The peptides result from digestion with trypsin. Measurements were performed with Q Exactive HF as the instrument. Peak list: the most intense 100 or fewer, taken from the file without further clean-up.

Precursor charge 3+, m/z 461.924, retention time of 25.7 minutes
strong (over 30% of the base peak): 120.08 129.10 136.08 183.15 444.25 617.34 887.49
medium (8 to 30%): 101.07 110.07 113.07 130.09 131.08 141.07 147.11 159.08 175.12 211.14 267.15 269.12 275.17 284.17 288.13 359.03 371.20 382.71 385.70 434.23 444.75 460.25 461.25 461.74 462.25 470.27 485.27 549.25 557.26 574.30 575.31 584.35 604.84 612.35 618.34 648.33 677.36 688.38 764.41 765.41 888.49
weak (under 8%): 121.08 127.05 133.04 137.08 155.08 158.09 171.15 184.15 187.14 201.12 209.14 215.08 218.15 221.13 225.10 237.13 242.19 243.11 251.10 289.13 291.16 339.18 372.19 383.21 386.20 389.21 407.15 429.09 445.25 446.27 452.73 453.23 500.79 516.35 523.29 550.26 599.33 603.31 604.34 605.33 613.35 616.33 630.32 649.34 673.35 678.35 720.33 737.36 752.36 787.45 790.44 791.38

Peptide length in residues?
13 residues long.

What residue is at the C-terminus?
Arginine, R.

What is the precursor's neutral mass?
1382.750 Da; that is (m/z − 1.00728) times 3.

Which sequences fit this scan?
1. GTQPIPLKDGTTR 99%

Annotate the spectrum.
y1	175.12
y4	434.23
y6	677.36
y6²⁺	339.18
y7	790.44
y8	887.49
y8²⁺	444.25
y9²⁺	500.79
b2	159.08
y1-NH3	158.09
y11-H2O²⁺	604.34
y11-NH3²⁺	604.84
b2-H2O	141.07
b3-H2O	269.12
a2	131.08
imm. Q	101.07
y8²⁺+i	444.75
Probable co-eluting peptide: KLQDYYNANGAK, 3+, precursor 462.23. Ions: y1 147.11, y2 218.15, b2 242.19, y3 275.17, y4 389.21, y5 460.25, b4 485.27, b5 648.33, y7 737.36